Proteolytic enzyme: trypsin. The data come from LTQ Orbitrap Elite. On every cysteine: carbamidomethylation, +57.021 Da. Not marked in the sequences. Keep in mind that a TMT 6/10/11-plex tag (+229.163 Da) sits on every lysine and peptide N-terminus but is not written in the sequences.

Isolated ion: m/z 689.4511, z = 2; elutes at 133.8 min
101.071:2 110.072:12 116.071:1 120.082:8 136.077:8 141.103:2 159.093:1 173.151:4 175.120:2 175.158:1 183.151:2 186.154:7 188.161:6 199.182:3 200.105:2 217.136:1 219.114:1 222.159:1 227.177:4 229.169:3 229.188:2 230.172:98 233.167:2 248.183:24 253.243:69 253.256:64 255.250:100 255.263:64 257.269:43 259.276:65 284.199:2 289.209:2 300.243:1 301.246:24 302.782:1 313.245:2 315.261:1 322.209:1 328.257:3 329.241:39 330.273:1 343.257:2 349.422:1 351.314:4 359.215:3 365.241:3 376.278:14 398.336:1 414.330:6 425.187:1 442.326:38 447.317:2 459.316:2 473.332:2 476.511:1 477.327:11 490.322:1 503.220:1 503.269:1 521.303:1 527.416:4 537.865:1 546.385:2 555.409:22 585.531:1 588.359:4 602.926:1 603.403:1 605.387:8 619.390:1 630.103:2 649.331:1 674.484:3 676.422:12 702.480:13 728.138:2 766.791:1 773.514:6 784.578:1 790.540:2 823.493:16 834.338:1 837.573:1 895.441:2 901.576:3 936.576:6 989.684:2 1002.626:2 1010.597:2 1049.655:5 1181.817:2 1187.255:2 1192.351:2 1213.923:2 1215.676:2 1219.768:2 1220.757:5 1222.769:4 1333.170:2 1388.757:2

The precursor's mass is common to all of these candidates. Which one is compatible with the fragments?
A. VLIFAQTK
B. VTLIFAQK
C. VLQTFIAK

Select A (VLIFAQTK). Count of matched b and y ions: 14 for A, 4 for B and 7 for C.

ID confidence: 99%
Annotation:
mz,ion
376.278,y1
477.327,y2
605.387,y3
676.422,y4
823.493,y5
936.576,y6
1049.655,y7
329.241,b1
442.326,b2
555.409,b3
702.480,b4
773.514,b5
901.576,b6
1002.626,b7
459.316,y2-H2O
588.359,y3-NH3
301.246,a1
414.330,a2
527.416,a3
674.484,a4
101.071,Imm-Q
120.082,Imm-F
230.172,cleaved tag